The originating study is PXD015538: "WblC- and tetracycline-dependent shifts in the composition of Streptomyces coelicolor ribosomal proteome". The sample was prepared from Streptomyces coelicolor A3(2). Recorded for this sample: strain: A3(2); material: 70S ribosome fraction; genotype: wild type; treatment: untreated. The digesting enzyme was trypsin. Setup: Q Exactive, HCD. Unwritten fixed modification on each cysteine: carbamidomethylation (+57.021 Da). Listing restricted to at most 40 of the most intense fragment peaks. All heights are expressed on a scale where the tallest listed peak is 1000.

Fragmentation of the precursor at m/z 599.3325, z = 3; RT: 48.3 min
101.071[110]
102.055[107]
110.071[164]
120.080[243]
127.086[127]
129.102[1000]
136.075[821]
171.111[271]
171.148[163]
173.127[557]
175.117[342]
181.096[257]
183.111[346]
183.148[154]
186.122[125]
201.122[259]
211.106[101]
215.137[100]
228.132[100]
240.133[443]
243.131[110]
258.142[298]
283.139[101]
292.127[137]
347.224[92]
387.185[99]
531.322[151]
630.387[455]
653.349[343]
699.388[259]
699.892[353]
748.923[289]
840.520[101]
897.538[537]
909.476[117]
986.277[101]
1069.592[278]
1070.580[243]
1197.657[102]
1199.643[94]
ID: IGSLEVQGDGPLVVREK (0.99)
Mods: none | Formula: C78H134N22O26 | Theoretical neutral mass: 1794.9840 Da | Precursor mass error: -4.6 ppm | Matched intensity: 39% | Bond coverage: 8 of 16 | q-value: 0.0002 | Protein match: Ribosome hibernation promoting factor (hpf, Q9KYX2) | Protein's organism: Streptomyces coelicolor | Neutral mass: 1794.976 Da
Peaks accounted for: 531.322 [y4+], 630.387 [y5+], 840.520 [y7+], 897.538 [y8+], 1069.592 [y10+], 1197.657 [y11+], 171.111 [b2+], 258.142 [b3+], 129.102 [y1-H2O+], 240.133 [b3-H2O+], 387.185 [internal GSLE], 101.071 [imm. Q], 102.055 [imm. E]